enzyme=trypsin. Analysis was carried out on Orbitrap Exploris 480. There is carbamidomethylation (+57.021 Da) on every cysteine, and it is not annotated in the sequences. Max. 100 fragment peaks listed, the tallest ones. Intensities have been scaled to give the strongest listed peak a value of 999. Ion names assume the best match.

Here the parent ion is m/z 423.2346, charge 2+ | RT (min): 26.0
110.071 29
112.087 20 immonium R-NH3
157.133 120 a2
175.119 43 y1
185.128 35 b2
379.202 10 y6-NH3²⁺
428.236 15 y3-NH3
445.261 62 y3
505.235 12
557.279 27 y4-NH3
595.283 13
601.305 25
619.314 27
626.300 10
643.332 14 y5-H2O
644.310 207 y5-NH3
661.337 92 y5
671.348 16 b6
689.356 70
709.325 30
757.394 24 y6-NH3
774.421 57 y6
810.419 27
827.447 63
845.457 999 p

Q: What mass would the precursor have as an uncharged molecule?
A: 844.455 Da, where the mass equals 2 times (m/z − 1.00728).

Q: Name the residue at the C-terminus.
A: R = arginine.

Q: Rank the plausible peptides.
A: ALSENRR
Match probability: 0.98
Alternative assignments: -

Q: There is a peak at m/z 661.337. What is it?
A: The peak at m/z 661.337 is assigned to y5, which represents the last 5 residues (SENRR), charge 1+.

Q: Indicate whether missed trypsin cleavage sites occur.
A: Yes, 1; the enzyme did not cut after R6.

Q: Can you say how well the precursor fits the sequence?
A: Taking 423.2330 as the calculated m/z, the error equals +3.7 ppm.